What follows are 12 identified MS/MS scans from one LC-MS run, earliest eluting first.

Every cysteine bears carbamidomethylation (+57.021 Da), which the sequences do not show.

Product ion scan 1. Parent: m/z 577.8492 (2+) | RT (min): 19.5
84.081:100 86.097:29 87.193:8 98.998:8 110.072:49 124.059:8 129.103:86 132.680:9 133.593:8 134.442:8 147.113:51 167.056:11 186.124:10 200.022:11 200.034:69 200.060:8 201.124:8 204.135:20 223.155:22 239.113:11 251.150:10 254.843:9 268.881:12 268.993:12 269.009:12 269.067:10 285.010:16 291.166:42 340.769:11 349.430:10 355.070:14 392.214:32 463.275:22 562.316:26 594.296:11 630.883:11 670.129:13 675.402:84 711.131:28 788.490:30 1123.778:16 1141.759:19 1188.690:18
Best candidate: KTHIIAVTSGK
Confidence: 0.99
Lower-ranked matches: nothing close
Modified residues: none
Monoisotopic mass: 1153.6819 Da
Bond coverage: 8 of 10
Fragment ions:
- 84.08: imm(K-NH3)
- 86.10: imm(L/I)
- 110.07: imm(H)
- 129.10: y1-H2O
- 147.11: y1
- 186.12: y2-H2O
- 204.14: y2
- 291.17: y3
- 392.21: y4
- 463.28: y9 2+
- 562.32: y6
- 675.40: y7
- 788.49: y8

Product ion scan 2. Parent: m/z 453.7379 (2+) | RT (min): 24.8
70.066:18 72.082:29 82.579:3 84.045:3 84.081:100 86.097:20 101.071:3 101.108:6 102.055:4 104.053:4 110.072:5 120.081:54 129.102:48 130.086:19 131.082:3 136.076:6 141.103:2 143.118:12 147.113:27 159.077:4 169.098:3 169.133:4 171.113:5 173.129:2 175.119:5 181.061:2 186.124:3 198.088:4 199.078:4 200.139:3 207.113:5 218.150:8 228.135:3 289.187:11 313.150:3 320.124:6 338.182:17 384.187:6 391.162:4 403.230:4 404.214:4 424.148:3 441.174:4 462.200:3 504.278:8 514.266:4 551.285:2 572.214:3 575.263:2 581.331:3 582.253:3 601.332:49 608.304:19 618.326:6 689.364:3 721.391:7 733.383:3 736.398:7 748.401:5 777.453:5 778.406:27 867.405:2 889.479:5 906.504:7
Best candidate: ASFPTNAAK
Confidence: 0.99
Lower-ranked matches: nothing close
Modified residues: none
Monoisotopic mass: 905.4607 Da
Bond coverage: 7 of 8
Fragment ions:
- 70.07: imm(P)
- 84.08: imm(K-NH3)
- 101.11: imm(K)
- 120.08: imm(F)
- 129.10: y1-H2O
- 130.09: y1-NH3
- 131.08: a2
- 147.11: y1
- 159.08: b2
- 200.14: y2-H2O
- 218.15: y2
- 289.19: y3
- 313.15: internal PTN
- 384.19: internal PTNA
- 403.23: y4
- 504.28: y5
- 601.33: y6
- 748.40: y7
Looks chimeric with: KGIGFDAAK/2 at m/z 453.76, with b2 186.12, y4 404.21, y5 551.29, y6 608.30, b6 618.33, b7 689.36, y7 721.39, y8 778.41

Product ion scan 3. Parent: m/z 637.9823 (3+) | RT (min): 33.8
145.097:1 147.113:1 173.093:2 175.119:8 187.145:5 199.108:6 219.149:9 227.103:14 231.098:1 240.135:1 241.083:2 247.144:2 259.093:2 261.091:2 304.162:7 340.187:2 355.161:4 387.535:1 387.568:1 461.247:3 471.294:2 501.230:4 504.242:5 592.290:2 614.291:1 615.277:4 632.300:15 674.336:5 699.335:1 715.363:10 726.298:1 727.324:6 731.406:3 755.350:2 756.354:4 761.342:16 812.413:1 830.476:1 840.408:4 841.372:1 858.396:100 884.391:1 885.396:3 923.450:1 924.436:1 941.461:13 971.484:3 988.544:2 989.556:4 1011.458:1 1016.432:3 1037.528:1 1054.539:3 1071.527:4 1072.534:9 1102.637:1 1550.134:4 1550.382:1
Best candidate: TLKQDEPEIPEQAEER
Confidence: 0.99
Lower-ranked matches: nothing close
Modified residues: none
Monoisotopic mass: 1910.9222 Da
Bond coverage: 10 of 15
Fragment ions:
- 175.12: y1
- 187.15: a2
- 199.11: internal EP-CO
- 227.10: internal EP
- 231.10: internal EE-CO
- 241.08: internal EE-H2O
- 259.09: internal EE
- 304.16: y2
- 340.19: internal PEI
- 355.16: internal PEQ
- 471.29: b4
- 501.23: internal KQDE
- 504.24: y4
- 614.29: y5-H2O
- 615.28: y5-NH3
- 632.30: y5
- 715.36: b6
- 761.34: y6
- 812.41: b7
- 841.37: y7-NH3
- 858.40: y7
- 923.45: b8-H2O
- 924.44: b8-NH3
- 941.46: b8
- 971.48: y8
- 1054.54: b9

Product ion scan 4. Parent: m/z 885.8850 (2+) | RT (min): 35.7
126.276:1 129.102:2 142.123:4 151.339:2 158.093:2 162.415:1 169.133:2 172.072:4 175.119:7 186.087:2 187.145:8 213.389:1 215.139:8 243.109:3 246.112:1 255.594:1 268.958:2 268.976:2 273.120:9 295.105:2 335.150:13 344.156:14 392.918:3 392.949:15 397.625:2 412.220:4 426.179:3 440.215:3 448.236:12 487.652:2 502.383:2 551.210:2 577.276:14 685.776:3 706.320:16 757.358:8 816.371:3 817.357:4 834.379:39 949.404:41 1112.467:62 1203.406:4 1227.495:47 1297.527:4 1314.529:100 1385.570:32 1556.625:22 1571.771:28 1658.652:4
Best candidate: ITGNASDYDQEEICR
Confidence: 0.99
Lower-ranked matches: nothing close
Modified residues: only the fixed ones
Monoisotopic mass: 1769.7526 Da
Bond coverage: 12 of 14
Fragment ions:
- 158.09: y1-NH3
- 172.07: internal GN
- 175.12: y1
- 186.09: internal NA
- 187.15: a2
- 215.14: b2
- 243.11: internal GNA
- 273.12: internal TGN
- 335.15: y2
- 344.16: internal TGNA
- 440.22: b5-NH3
- 448.24: y3
- 577.28: y4
- 706.32: y5
- 816.37: y6-H2O
- 817.36: y6-NH3
- 834.38: y6
- 949.40: y7
- 1112.47: y8
- 1227.50: y9
- 1314.53: y10
- 1385.57: y11
- 1556.63: y13

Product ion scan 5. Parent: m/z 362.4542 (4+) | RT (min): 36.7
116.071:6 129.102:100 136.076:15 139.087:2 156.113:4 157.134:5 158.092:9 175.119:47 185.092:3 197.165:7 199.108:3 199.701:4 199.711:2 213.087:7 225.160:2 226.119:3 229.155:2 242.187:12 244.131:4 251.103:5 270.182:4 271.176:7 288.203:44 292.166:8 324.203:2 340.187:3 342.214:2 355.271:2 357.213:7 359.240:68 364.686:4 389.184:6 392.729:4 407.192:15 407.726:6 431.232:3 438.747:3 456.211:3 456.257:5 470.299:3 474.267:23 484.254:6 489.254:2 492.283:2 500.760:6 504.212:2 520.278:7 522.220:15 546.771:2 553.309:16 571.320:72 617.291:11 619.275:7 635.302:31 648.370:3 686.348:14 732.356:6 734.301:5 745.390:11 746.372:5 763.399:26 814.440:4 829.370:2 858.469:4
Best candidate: IKIDYKDPDALR
Confidence: 0.98
Lower-ranked matches: nothing close
Modified residues: none
Monoisotopic mass: 1445.7878 Da
Bond coverage: 10 of 11
Fragment ions:
- 136.08: imm(Y)
- 158.09: y1-NH3
- 175.12: y1
- 185.09: internal DP-CO
- 213.09: internal DP
- 225.16: b2-NH3
- 242.19: b2
- 244.13: internal KD
- 271.18: y2-NH3
- 288.20: y2
- 292.17: internal YK
- 342.21: y3-NH3
- 355.27: b3
- 357.21: internal KID
- 359.24: y3
- 407.19: internal DYK
- 407.73: y7 2+
- 438.75: b7 2+
- 456.21: internal KDPD
- 456.26: y4-H2O
- 470.30: b4
- 474.27: y4
- 489.25: y8 2+
- 520.28: internal KIDY
- 522.22: internal DYKD
- 546.77: y9 2+
- 553.31: y5-H2O
- 571.32: y5
- 686.35: y6
- 814.44: y7
- 858.47: b7-H2O

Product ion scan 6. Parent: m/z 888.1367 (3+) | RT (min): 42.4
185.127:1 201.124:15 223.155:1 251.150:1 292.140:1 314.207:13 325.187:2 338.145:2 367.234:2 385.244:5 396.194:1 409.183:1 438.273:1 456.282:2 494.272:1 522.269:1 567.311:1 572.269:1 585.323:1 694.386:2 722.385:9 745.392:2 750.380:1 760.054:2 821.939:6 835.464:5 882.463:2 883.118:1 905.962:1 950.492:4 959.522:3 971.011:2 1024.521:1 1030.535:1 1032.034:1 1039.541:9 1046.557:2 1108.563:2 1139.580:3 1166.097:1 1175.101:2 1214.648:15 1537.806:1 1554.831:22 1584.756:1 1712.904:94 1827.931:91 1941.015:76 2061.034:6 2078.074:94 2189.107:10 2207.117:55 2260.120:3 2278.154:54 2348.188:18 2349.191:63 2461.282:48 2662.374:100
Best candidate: SILAAEHIDASPSRPASTLSGGQLQR
Confidence: 0.99
Lower-ranked matches: nothing close
Modified residues: none
Monoisotopic mass: 2661.3834 Da
Bond coverage: 13 of 25
Fragment ions:
- 185.13: internal LA
- 201.12: b2
- 223.16: internal HI-CO
- 251.15: internal HI
- 314.21: b3
- 338.15: internal AEH
- 367.23: b4-H2O
- 385.24: b4
- 409.18: internal AAEH
- 438.27: b5-H2O
- 456.28: b5
- 567.31: b6-H2O
- 585.32: b6
- 694.39: a7
- 722.39: b7
- 745.39: y7
- 835.46: b8
- 882.46: precursor-NH3 3+
- 905.96: y18-NH3 2+
- 950.49: b9
- 959.52: y9
- 971.01: y19 2+
- 1030.54: y20-H2O 2+
- 1039.54: y20 2+
- 1046.56: y10
- 1108.56: b11
- 1139.58: y22 2+
- 1166.10: y23-H2O 2+
- 1175.10: y23 2+
- 1214.65: y12
- 1537.81: y15-NH3
- 1554.83: y15
- 1712.90: y17
- 1827.93: y18
- 1941.02: y19
- 2061.03: y20-NH3
- 2078.07: y20
- 2189.11: y21-H2O
- 2207.12: y21
- 2278.15: y22
- 2349.19: y23
- 2662.37: precursor

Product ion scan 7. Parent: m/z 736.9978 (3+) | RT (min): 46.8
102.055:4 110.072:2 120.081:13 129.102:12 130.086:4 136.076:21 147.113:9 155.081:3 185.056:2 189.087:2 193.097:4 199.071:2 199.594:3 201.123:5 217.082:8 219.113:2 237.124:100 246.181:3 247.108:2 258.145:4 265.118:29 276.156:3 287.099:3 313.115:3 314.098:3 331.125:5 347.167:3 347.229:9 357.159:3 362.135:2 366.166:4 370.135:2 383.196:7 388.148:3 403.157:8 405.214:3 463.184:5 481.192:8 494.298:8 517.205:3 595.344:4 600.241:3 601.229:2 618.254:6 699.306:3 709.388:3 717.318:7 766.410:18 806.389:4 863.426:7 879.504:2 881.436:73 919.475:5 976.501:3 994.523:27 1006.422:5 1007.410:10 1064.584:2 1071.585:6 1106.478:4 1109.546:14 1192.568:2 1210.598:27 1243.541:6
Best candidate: EAAFQYCEQYLTDEGKEK
Confidence: 0.90
Lower-ranked matches: nothing close
Modified residues: only the fixed ones
Monoisotopic mass: 2207.9681 Da
Bond coverage: 5 of 17
Fragment ions:
- 102.06: a1
- 120.08: imm(F)
- 129.10: y1-H2O
- 130.09: y1-NH3
- 136.08: imm(Y)
- 147.11: y1
- 258.15: y2-H2O
- 276.16: y2
- 806.39: y7
- 919.48: y8
- 1210.60: y10

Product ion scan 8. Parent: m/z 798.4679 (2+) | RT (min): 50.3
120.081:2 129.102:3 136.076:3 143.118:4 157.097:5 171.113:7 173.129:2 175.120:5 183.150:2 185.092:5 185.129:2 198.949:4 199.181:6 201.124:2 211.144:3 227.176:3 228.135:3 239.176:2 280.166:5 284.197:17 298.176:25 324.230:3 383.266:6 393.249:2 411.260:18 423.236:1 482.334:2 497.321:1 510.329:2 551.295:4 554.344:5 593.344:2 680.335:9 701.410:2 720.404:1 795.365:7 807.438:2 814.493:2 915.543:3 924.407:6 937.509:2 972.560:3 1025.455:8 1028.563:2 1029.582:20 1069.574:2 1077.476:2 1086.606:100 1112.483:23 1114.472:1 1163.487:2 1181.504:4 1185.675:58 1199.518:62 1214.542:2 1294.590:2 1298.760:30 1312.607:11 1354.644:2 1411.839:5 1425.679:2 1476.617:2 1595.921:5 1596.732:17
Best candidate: SPILVGGGTIFGPKPR
Confidence: 0.99
Lower-ranked matches: nothing close
Modified residues: none
Monoisotopic mass: 1594.9195 Da
Bond coverage: 12 of 15
Fragment ions:
- 120.08: imm(F)
- 157.10: a2
- 175.12: y1
- 183.15: internal PI-CO
- 185.09: b2
- 199.18: internal IL-CO
- 211.14: internal PI
- 227.18: internal IL
- 280.17: b3-H2O
- 298.18: b3
- 324.23: internal PIL
- 383.27: a4
- 393.25: b4-H2O
- 411.26: b4
- 482.33: a5
- 497.32: y4
- 510.33: b5
- 554.34: y5
- 593.34: y12 2+
- 701.41: y6
- 814.49: y7
- 915.54: y8
- 972.56: y9
- 1029.58: y10
- 1069.57: y11-NH3
- 1086.61: y11
- 1185.68: y12
- 1298.76: y13
- 1411.84: y14
- 1595.92: precursor
Looks chimeric with: GIIISSTEDEQFTR/2 at m/z 798.40, with b2 171.11, b3 284.20, y3 423.24, y4 551.30, y5 680.34, y6 795.37, y7 924.41, y8 1025.46, y9 1112.48, y10 1199.52, y11 1312.61, y12 1425.68

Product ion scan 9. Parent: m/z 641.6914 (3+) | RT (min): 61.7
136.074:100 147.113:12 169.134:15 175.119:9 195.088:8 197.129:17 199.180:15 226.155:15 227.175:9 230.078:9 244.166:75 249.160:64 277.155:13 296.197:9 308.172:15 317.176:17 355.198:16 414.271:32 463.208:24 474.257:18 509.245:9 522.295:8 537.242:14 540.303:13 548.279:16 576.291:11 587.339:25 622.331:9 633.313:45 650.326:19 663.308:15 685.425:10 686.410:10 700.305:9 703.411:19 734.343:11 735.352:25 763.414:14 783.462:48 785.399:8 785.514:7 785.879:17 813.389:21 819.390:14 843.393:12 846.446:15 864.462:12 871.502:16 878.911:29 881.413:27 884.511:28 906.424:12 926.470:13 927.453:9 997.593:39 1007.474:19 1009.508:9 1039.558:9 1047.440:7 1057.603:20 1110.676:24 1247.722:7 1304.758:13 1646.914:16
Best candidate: LYNDIGHLLTPVITEPK
Confidence: 0.99
Lower-ranked matches: nothing close
Modified residues: none
Monoisotopic mass: 1922.0513 Da
Bond coverage: 11 of 16
Fragment ions:
- 136.07: imm(Y)
- 147.11: y1
- 169.13: internal PV-CO
- 195.09: internal GH
- 197.13: internal PV
- 226.16: y2-H2O
- 230.08: internal ND
- 244.17: y2
- 249.16: a2
- 277.16: b2
- 308.17: internal IGH
- 355.20: y3-H2O
- 474.26: y4
- 540.30: internal PVITE
- 587.34: y5
- 686.41: y6
- 783.46: y7
- 785.40: a7
- 813.39: b7
- 884.51: y8
- 926.47: b8
- 997.59: y9
- 1039.56: b9
- 1110.68: y10
- 1304.76: y12
- 1646.91: y15
Looks chimeric with: IISVWTGIPVAK/2 at m/z 642.39, with b2 227.18, y4 414.27, y7 685.43, y8 871.50, y10 1057.60

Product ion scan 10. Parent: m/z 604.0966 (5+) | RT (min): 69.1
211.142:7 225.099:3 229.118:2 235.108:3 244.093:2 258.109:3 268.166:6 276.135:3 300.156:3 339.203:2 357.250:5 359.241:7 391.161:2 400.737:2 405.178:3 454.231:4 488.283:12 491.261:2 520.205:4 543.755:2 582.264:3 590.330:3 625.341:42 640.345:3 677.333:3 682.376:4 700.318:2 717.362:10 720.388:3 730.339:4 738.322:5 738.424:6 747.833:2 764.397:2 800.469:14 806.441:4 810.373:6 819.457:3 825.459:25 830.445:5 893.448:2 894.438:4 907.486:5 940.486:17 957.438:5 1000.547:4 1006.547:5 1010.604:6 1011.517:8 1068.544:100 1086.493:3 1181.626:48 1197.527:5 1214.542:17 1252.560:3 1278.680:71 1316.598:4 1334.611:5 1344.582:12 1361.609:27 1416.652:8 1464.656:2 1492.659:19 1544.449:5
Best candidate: HSDNKIDFQEYMVMPIGAESIHEAVR
Confidence: 0.90
Lower-ranked matches: nothing close
Modified residues: none
Monoisotopic mass: 3015.4219 Da
Bond coverage: 10 of 25
Fragment ions:
- 211.14: internal PI
- 225.10: b2
- 229.12: internal ID
- 258.11: internal QE
- 268.17: internal PIG
- 276.14: internal FQ
- 300.16: internal EAV
- 339.20: internal PIGA
- 391.16: internal DFQ
- 405.18: internal FQE
- 520.21: internal DFQE
- 582.26: b5
- 677.33: b6-H2O
- 810.37: b7
- 940.49: y8
- 957.44: b8
- 1011.52: y9
- 1068.54: y10
- 1181.63: y11
- 1197.53: b10-NH3
- 1214.54: b10
- 1278.68: y12

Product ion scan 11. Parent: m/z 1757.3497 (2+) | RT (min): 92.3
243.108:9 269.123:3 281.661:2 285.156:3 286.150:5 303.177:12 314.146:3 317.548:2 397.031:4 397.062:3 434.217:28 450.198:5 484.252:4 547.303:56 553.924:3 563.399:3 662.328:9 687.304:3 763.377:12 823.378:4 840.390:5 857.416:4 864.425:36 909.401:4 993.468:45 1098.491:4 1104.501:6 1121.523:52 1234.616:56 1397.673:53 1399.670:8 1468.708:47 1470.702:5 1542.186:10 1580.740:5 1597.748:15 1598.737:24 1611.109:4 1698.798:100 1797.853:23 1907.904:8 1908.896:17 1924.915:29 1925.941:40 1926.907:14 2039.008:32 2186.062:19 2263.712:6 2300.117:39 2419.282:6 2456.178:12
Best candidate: GLNQASTNASNGVNFIQVTEAYLQETTDIMQR
Confidence: 0.99
Lower-ranked matches: nothing close
Modified residues: none
Monoisotopic mass: 3512.6842 Da
Bond coverage: 21 of 31
Fragment ions:
- 243.11: internal NQ
- 285.16: b3
- 286.15: y2-NH3
- 303.18: y2
- 314.15: internal NQA
- 434.22: y3
- 484.25: b5
- 547.30: y4
- 662.33: y5
- 763.38: y6
- 840.39: b9-NH3
- 857.42: b9
- 864.43: y7
- 993.47: y8
- 1098.49: b12-NH3
- 1104.50: y9-NH3
- 1121.52: y9
- 1234.62: y10
- 1397.67: y11
- 1468.71: y12
- 1580.74: y13-NH3
- 1597.75: y13
- 1698.80: y14
- 1797.85: y15
- 1907.90: y16-H2O
- 1908.90: y16-NH3
- 1925.94: y16
- 2039.01: y17
- 2186.06: y18
- 2300.12: y19

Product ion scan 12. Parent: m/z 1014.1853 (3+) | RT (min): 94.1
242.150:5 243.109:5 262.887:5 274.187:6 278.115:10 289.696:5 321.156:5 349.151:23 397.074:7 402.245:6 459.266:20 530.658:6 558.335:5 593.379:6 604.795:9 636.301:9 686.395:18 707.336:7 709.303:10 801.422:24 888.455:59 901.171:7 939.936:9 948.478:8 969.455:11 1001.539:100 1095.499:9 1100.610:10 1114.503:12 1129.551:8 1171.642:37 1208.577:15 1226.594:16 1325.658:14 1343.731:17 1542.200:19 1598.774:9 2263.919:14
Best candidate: DWNHGVFLGSIVGSEVTAAVISDQVGQVR
Confidence: 0.99
Lower-ranked matches: nothing close
Modified residues: none
Monoisotopic mass: 3039.5414 Da
Bond coverage: 16 of 28
Fragment ions:
- 242.15: internal AAV
- 274.19: y2
- 402.25: y3
- 459.27: y4
- 558.34: y5
- 604.80: b11-H2O 2+
- 686.40: y6
- 709.30: b6
- 801.42: y7
- 888.46: y8
- 969.46: b8
- 1001.54: y9
- 1095.50: b10-H2O
- 1100.61: y10
- 1171.64: y11
- 1208.58: b11-H2O
- 1226.59: b11
- 1325.66: b12
- 1343.73: y13
- 1598.77: b15

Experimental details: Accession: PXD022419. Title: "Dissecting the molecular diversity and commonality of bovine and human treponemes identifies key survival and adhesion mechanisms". The sample was digested using trypsin. Spectra were acquired on Q Exactive.